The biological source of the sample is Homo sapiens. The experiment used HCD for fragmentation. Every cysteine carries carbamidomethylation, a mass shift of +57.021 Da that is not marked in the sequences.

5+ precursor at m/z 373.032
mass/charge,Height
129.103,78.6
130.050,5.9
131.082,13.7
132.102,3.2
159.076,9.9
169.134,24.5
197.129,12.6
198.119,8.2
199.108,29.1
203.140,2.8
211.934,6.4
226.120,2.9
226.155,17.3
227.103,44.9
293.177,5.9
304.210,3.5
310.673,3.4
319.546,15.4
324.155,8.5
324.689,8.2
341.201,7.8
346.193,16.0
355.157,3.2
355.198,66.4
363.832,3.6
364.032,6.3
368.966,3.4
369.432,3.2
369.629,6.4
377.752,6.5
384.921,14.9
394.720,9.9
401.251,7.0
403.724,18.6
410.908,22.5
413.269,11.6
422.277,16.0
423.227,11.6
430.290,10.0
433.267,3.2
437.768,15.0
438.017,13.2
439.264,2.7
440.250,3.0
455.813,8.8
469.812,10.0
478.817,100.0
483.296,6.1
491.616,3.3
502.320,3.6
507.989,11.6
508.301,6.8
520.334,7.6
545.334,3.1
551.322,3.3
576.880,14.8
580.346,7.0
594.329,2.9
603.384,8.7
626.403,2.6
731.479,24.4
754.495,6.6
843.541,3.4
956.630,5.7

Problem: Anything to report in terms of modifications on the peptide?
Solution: No modification to report.

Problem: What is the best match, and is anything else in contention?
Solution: PEPVKSAPVPKKGSKKAI, probability 99%

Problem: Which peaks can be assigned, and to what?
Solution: 478.817: y_9(2+), 355.198: b_7(2+), 227.103: b_2, 199.108: a_2, 169.134: internal-PV-CO, 731.479: y_7, 403.724: b_8(2+), 226.155: internal-PK, 422.277: internal-PVPK, 346.193: b_7-H2O(2+), 319.546: y_9(3+), 384.921: y_11(3+), 576.880: y_11(2+), 131.082: internal-SA-CO, 197.129: internal-PV, 423.227: b_4, 469.812: y_9-H2O(2+), 430.290: y_8(2+), 394.720: b_8-H2O(2+), 159.076: internal-SA, 603.384: y_6, 324.155: b_3, 401.251: internal-KKGS, 580.346: internal-PVKSAP, 369.629: prec-NH3(5+), 483.296: internal-PVKSA, 956.630: y_9, 310.673: b_6-H2O(2+), 551.322: b_5, 132.102: y_1, 369.432: prec-H2O(5+), 203.140: y_2, 439.264: b_13(3+), 626.403: internal-PKKGSK